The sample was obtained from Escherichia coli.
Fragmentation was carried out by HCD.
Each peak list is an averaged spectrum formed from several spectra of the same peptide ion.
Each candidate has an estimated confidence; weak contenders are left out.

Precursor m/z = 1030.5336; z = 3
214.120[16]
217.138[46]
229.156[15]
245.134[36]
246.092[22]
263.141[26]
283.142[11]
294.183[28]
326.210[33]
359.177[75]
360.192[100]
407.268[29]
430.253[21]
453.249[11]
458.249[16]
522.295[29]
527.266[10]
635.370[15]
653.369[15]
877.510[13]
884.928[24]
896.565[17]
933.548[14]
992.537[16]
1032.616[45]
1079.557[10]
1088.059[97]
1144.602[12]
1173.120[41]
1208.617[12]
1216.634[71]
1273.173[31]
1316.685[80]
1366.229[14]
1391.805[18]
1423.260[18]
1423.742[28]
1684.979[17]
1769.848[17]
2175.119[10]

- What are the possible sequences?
  IMNVSLSGIPLGEWRDLTDDELIDLFK
Reliability: firm

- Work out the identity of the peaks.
  1088.059 (y18²⁺); 1316.685 (y23²⁺); 359.177 (b3); 1216.634 (y21²⁺); 217.138 (a2); 1173.120 (y20²⁺); 245.134 (b2); 1273.173 (y22²⁺); 407.268 (y3); 522.295 (y4); 294.183 (y2); 1423.742 (y25²⁺ iso1); 246.092 (int MN); 430.253 (y7-H2O²⁺); 1423.260 (y25²⁺); 992.537 (y8); 214.120 (int NV); 458.249 (b4); 635.370 (y5); 1366.229 (y24²⁺); 877.510 (y7); 1208.617 (y10); 1144.602 (y19²⁺); 527.266 (b5-H2O); 1079.557 (y18-NH3²⁺); 2175.119 (y18)